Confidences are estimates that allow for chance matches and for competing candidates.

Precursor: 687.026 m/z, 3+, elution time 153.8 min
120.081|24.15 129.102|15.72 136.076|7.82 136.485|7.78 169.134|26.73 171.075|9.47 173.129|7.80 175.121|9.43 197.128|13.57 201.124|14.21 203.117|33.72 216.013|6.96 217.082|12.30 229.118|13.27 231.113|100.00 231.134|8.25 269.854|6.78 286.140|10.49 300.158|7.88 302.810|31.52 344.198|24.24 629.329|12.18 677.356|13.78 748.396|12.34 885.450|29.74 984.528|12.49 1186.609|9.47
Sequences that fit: {"(+26)-FGIVEGLMTTVHATTATQR": 0.90}
Cleavages seen: 9 of 18
From protein: Glyceraldehyde-3-phosphate dehydrogenase (gapA, B4EXT7)
Residues: 166-184
Precursor neutral mass: 2058.056 Da
Residues the ladder does not order: F1-G2, V4-G6, L7-M8, T14-Q18
Peak annotations: y1 +R = 175.121 | y6 = 677.356 | y7 +A = 748.396 | y8 +H = 885.450 | y9 +V = 984.528 | y11 +TT = 1186.609 | b2 +(+26)-FG = 231.113 | b3 +I = 344.198 | b6 +VEG = 629.329 | a2 = 203.117 | TV-CO internal = 173.129 | TV internal = 201.124 | VE internal = 229.118 | VEG internal = 286.140 | imm(F) = 120.081

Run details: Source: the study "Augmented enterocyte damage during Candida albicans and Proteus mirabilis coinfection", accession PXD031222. Species in the dataset: Candida albicans and Proteus mirabilis HI4320. Sample details: strain: HI4320; medium: KBM cell culture medium; treatment: none (unconditioned medium); time: 5 h. Proteolysis was carried out with trypsin. Mass spectrometer: Q Exactive HF.